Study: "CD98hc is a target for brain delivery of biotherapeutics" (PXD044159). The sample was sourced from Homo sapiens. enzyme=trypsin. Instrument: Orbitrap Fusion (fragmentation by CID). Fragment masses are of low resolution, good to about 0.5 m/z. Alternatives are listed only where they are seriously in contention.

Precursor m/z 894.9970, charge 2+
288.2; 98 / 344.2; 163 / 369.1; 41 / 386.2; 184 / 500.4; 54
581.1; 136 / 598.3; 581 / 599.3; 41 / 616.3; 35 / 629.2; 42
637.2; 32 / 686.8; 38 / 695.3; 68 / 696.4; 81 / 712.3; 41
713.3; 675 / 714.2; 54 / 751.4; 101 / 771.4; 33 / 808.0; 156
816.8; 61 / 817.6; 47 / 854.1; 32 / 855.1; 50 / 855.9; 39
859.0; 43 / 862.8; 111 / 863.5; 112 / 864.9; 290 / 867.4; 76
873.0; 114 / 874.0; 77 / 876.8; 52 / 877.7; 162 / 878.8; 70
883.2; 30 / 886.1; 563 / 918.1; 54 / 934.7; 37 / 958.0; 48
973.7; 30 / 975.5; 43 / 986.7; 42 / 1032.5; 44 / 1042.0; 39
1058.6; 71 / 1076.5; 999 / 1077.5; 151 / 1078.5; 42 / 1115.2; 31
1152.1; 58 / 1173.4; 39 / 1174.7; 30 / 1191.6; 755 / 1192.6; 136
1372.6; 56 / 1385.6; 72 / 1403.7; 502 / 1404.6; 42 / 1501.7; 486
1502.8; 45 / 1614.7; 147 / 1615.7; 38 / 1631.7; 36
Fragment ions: y2 = 288.2, b1 = 386.2, b8²⁺ or b3-NH3 = 581.1, b3 = 598.3, b3 13C = 599.3, y5 = 629.2, b10²⁺ = 686.8, b4-H2O = 695.3, b4-NH3 = 696.4, b4 = 713.3, b4 13C = 714.2, b11²⁺ = 751.4, b12²⁺ = 808.0, b6-H2O = 867.4, precursor-H2O²⁺ = 886.1, y8 = 975.5, b7 = 1032.5, y9-H2O = 1058.6, y9 = 1076.5, y9 13C = 1077.5, y10 = 1191.6, y10 13C = 1192.6, b10 = 1372.6, y12-H2O = 1385.6, y12 = 1403.7, y12 13C = 1404.6, b11 = 1501.7, b11 13C = 1502.8, b12 = 1614.7, b12 13C = 1615.7
Proposed peptides: {"[TMT6plex]-RPDDTAFQIVELR": "99%"}
Modified residues: a TMT 6/10/11-plex tag on the N-terminus | Elemental formula: C76[13C]4H130N21[15N]O24 | Theoretical neutral mass: 1787.9733 Da | Mass error: +3.4 ppm | Intensity explained: 75% | Bond coverage: 9 of 12 | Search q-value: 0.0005 | From protein: SUN domain-containing protein 1 (SUN1, O94901) | Protein positions: 749-761 | Species: Homo sapiens | Neutral mass: 1787.979 Da